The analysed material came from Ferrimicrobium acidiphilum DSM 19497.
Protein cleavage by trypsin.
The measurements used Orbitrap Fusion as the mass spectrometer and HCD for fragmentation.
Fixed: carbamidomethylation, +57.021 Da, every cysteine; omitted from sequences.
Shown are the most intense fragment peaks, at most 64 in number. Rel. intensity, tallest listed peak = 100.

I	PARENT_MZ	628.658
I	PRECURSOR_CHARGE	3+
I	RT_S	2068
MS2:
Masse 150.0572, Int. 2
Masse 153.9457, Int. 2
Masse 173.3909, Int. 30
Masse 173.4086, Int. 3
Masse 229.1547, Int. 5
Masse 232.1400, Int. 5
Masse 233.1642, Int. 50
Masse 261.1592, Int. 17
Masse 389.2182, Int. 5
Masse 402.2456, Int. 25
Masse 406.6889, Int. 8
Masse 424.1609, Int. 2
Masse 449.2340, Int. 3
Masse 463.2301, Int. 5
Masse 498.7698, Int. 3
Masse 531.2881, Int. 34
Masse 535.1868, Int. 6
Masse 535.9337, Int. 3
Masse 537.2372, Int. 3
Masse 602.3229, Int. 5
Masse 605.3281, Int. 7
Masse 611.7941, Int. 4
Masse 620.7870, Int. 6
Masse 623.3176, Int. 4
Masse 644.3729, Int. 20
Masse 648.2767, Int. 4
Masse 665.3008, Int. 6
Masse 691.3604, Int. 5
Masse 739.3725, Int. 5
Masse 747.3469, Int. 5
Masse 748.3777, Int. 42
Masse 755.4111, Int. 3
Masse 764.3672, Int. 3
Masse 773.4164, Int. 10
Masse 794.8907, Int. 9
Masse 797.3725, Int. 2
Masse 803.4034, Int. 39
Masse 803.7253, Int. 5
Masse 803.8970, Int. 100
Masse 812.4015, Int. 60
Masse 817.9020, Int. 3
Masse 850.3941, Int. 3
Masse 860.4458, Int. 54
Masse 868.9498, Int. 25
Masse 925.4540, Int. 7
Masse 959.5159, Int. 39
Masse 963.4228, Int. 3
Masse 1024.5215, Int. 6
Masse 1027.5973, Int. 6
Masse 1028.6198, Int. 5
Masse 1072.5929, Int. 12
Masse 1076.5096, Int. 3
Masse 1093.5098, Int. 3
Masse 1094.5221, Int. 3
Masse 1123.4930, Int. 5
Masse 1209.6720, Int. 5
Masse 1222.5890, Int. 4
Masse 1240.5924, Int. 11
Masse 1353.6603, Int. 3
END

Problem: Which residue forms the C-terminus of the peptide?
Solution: Residue: arginine (R).

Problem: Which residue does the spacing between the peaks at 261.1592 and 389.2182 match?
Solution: Gap 128.0590: glutamine (Q), residue mass 128.0586.

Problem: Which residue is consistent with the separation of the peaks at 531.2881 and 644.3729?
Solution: The match is leucine or isoleucine (L/I): gap 113.0848, residue mass 113.0841.

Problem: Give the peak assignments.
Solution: y2 (232.1400), y4 (402.2456), y5 (531.2881), y6 (644.3729), y7 (773.4164), y8 (860.4458), y9 (959.5159), y10 (1072.5929), y11²⁺ (605.3281), y13²⁺ (691.3604), y14²⁺ (748.3777), y15²⁺ (812.4015), y16²⁺ (868.9498), b2 (261.1592), b3 (389.2182), b7²⁺ (406.6889), b8 (925.4540), b8²⁺ (463.2301), b9 (1024.5215), b11 (1240.5924), y7-H2O (755.4111), y14-H2O²⁺ (739.3725), y15-H2O²⁺ (803.4034), y15-NH3²⁺ (803.8970), b10-NH3 (1094.5221), b11-H2O (1222.5890), b11-H2O²⁺ (611.7941), a2 (233.1642)

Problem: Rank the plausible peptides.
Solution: FLQNGDHIVSEIEGIGR
Confidence: near certain, 99%

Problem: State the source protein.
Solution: Ureidoglycolate lyase (FEAC_17270, A0A0D8FT94), residues 259 to 275.

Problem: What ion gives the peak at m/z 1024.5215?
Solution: m/z 1024.5215 is assigned as b9, that is, the first 9 residues (FLQNGDHIV), charge 1+.

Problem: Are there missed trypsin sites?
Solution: None were missed.

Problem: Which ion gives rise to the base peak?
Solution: Ion y15-NH3²⁺ is the peak at m/z 803.8970: the last 15 residues (QNGDHIVSEIEGIGR), charge 2+ after loss of ammonia.